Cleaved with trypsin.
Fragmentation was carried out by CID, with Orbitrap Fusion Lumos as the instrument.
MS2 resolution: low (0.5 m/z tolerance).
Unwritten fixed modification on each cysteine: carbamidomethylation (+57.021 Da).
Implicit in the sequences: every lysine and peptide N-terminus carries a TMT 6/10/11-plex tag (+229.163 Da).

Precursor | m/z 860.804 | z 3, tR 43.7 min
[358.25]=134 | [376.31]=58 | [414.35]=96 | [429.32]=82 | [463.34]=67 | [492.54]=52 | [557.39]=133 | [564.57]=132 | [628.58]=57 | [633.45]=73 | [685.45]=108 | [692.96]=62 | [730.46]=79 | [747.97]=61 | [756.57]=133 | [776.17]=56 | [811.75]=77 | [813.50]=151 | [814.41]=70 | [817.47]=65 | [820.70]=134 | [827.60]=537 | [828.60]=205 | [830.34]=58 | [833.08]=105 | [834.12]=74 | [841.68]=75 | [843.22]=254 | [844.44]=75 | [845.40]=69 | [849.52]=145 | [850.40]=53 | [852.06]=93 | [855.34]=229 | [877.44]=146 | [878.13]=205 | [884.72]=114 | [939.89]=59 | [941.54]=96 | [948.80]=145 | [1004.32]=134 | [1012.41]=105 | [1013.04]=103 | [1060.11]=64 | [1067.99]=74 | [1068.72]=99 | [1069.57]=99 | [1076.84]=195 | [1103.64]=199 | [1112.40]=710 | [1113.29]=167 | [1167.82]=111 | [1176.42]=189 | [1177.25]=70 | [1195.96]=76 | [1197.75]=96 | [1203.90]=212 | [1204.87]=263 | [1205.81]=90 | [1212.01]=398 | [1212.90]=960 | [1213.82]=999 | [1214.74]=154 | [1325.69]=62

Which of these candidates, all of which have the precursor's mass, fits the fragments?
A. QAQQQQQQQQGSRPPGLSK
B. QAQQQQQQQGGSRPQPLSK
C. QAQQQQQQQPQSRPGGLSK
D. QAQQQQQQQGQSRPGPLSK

Choice A, QAQQQQQQQQGSRPPGLSK. Per candidate, the matched b and y ions number 26 for A, 20 for B, 20 for C and 24 for D.

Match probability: 99%
Matched peaks: y(18)^2+ = 1112.40, y(6) = 827.60, y(6) isotope = 828.60, y(17)^2+ = 1076.84, b(5) = 813.50, b(13)^2+ = 877.44, y(15)^2+ = 948.80, y(13)^2+ = 820.70, b(1) = 358.25, b(3) = 557.39, y(9)^2+ = 564.57, y(14)^2+ = 884.72, b(4) = 685.45, y(16)^2+ = 1012.41, b(7) = 1069.57, y(6)^2+ = 414.35, b(6) = 941.54, b(8) = 1197.75, b(2) = 429.32, y(5) = 730.46, y(4) = 633.45, b(5) isotope = 814.41, y(2) = 463.34, b(9) = 1325.69, y(1) = 376.31, y(10)^2+ = 628.58, y(7)^2+ = 492.54